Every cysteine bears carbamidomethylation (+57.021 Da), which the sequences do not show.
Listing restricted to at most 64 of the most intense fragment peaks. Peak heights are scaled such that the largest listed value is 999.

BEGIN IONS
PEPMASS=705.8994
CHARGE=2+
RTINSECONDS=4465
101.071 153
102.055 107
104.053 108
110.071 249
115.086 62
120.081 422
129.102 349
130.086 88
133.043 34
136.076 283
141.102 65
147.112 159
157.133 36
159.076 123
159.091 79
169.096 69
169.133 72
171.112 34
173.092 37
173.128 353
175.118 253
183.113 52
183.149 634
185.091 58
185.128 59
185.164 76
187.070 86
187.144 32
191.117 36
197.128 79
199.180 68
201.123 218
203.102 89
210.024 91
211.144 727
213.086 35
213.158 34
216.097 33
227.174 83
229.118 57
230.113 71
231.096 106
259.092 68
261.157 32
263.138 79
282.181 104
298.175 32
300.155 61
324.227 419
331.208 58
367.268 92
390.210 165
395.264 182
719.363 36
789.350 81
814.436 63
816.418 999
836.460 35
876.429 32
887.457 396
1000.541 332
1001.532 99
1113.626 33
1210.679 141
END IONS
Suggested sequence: TVPLLAPLTDSQR (almost certain, 99%)
PTMs: none; Monoisotopic mass: 1409.7878 Da; Mass error: -2.5 ppm; Backbone bonds with an ion: 8 of 12; Protein's organism: Phaeocystis antarctica; Precursor neutral mass: 1409.784 Da; Order taken from the database: T1-V2, L8-D10, S11-Q12
Fragment assignments:
101.071: immonium Q
173.128: a2
175.118: y1
183.113: b2-H2O
201.123: b2
282.181: int. LAP
298.175: b3
324.227: int. PLL
390.210: y3
395.264: int. PLLA
719.363: y6
816.418: y7
887.457: y8
1000.541: y9
1113.626: y10
1210.679: y11

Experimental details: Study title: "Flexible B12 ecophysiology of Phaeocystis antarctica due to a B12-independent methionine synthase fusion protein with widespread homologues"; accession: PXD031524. Organism(s): Phaeocystis antarctica. The proteins had been digested by trypsin. Acquisition was done on Q Exactive.